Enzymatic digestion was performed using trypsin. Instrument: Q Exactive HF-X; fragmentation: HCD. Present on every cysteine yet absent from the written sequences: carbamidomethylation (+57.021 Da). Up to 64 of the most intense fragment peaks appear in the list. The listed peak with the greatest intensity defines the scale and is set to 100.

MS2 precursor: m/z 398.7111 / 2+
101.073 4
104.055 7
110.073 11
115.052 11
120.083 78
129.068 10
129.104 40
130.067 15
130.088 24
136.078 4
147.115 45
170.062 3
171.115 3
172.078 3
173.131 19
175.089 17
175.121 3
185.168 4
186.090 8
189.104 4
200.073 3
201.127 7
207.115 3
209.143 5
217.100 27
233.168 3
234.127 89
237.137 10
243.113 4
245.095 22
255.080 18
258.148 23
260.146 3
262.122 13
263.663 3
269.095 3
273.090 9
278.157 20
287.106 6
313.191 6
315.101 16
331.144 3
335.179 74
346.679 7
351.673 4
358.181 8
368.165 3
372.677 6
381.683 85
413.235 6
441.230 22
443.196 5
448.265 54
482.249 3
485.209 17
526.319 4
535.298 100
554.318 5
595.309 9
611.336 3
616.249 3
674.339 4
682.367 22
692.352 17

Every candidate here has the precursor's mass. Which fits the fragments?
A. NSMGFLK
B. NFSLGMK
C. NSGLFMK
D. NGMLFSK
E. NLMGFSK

B
Matched b and y ions by option: 2 for A, 7 for B, 3 for C, 2 for D and 2 for E.

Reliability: 99%
Peak annotations:
104.055	imm M
120.083	imm F
129.104	y1-H2O
130.088	y1-NH3
147.115	y1
171.115	int LG
173.131	int SL-CO
201.127	int SL
234.127	a2
245.095	b2-NH3
258.148	int SLG
260.146	y2-H2O
262.122	b2
278.157	y2
331.144	b3-H2O
335.179	y3
448.265	y4
535.298	y5
682.367	y6